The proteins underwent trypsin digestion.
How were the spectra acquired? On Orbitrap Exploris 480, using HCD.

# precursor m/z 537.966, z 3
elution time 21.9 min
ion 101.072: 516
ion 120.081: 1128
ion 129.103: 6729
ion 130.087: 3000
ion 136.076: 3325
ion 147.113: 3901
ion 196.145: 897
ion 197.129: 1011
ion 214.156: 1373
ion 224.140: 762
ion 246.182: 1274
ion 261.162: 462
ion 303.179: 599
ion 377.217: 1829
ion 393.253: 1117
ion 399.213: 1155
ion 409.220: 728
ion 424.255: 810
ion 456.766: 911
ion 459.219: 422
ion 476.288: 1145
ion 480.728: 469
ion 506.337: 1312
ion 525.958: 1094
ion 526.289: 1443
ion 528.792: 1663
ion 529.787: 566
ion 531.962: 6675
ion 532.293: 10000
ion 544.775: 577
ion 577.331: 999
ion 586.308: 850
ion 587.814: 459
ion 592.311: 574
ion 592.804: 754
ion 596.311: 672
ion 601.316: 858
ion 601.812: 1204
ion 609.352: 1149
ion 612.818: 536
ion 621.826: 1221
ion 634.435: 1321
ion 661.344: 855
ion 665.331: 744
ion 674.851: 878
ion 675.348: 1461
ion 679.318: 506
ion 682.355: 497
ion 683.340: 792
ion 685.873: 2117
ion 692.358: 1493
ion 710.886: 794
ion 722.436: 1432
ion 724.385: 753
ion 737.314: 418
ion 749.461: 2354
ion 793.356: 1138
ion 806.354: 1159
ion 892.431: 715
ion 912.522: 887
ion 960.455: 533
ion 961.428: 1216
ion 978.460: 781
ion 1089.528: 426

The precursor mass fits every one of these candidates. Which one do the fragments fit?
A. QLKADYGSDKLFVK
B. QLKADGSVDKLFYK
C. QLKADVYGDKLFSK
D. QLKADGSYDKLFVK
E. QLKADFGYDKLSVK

Select D (QLKADGSYDKLFVK).

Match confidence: very high, 99%
Annotation: y1 at 147.113, y2 at 246.182, y3 at 393.253, y3^2 at 197.129, y4 at 506.337, y5 at 634.435, y6 at 749.461, y7 at 912.522, y7^2 at 456.766, y9^2 at 528.792, y10^2 at 586.308, y11^2 at 621.826, y12^2 at 685.873, b9 at 978.460, y1-H2O at 129.103, y1-NH3 at 130.087, y11-H2O^2 at 612.818, b2-H2O at 224.140, b4-NH3 at 424.255, b6-NH3 at 596.311, b7-H2O at 682.355, b7-NH3 at 683.340, b9-H2O at 960.455, b9-NH3 at 961.428, b9-H2O^2 at 480.728, b10-NH3 at 1089.528, b10-H2O^2 at 544.775, b11-H2O^2 at 601.316, b11-NH3^2 at 601.812, b12-H2O^2 at 674.851, b12-NH3^2 at 675.348, b13-H2O^2 at 724.385, a1 at 101.072, a2 at 214.156, precursor-H2O^3 at 531.962, precursor-NH3^3 at 532.293, int LF at 261.162, immonium F at 120.081, immonium Y at 136.076
Probably co-isolated: NRQPLLVNNFDQR [z=3] - y2 at 303.179, b3 at 399.213, b5 at 609.352, y5 at 679.318, b6 at 722.436, y7 at 892.431